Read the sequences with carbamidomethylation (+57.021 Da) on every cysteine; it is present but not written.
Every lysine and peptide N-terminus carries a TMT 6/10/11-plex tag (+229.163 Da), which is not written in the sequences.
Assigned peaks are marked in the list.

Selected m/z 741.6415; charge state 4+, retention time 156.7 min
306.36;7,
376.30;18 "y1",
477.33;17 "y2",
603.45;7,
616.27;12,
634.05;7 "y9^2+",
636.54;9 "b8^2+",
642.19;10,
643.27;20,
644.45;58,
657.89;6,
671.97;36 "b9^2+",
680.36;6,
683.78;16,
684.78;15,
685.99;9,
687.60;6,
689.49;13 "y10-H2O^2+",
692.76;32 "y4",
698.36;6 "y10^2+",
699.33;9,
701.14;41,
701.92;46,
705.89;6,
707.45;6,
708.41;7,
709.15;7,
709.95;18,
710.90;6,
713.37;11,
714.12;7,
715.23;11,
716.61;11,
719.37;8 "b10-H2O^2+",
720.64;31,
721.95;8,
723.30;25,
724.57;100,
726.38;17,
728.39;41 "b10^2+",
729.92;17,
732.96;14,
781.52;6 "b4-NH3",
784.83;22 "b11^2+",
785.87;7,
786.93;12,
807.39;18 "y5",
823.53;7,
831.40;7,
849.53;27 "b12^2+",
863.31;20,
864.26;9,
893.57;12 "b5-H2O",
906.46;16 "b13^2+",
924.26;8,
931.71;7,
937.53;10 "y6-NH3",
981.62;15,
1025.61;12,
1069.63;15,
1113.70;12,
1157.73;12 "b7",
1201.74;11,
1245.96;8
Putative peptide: NHMWIFVNALIENPTFDSQTK (99%)
Chemical formula: C130[13C]8H209N31[15N]2O37S
Calculated mass: 2962.5417 Da
Share of listed intensity explained: 30%
Backbone bonds with an ion: 11 of 20
Protein match: DNA topoisomerase 2-alpha (TOP2A, P11388)
Position in protein: 358-378
Protein's organism: Homo sapiens
Precursor neutral mass: 2962.537 Da

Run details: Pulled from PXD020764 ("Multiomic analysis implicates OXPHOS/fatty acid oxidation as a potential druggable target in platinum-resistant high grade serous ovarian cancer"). The sample was taken from Homo sapiens. Sample conditions: material: cells; health: high grade serous ovarian cancer; extract: acetyl-lysine peptide enrichment (acetylome); multiplexed conditions: cell line pairs (platinum-sensitive and resistant), carboplatin 8 h, 24 h or vehicle, plus bridge channel. The proteins underwent trypsin digestion. For these measurements the instrument was Orbitrap Fusion and fragmentation was done by CID. MS2 resolution: low (0.5 m/z tolerance).